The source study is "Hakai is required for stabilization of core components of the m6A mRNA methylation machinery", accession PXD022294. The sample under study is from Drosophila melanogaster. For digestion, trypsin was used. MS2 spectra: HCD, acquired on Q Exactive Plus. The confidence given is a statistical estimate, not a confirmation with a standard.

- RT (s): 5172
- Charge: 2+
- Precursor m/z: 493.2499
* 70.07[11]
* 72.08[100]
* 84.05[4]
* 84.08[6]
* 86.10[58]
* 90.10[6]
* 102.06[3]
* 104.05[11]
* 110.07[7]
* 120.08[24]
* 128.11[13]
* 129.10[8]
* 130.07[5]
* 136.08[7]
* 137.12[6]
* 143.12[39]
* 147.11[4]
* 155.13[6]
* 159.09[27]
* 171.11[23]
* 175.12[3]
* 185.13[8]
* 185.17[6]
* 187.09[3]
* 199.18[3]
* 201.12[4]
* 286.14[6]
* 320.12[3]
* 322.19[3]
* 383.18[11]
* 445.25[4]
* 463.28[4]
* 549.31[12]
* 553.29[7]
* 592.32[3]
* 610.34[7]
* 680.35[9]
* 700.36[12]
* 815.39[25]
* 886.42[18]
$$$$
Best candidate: VADFGLC[+125.0477]K[+8.0142]
Assignment confidence: near certain, 99%
Modified residues: N-ethylmaleimide on C7 and a heavy SILAC label on K8
Monoisotopic mass: 984.4830 Da
Precursor error: +2.3 ppm
Matched intensity: 65%
Bonds covered: 6 of 7
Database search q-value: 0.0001
Neutral mass: 984.485 Da
Explained peaks: 155.13 is y1 | 383.18 is y2 | 553.29 is y4 | 700.36 is y5 | 815.39 is y6 | 886.42 is y7 | 171.11 is b2 | 286.14 is b3 | 137.12 is y1-18 | 143.12 is a2 | 320.12 is int. DFG | 72.08 is imm. V | 86.10 is imm. L/I | 120.08 is imm. F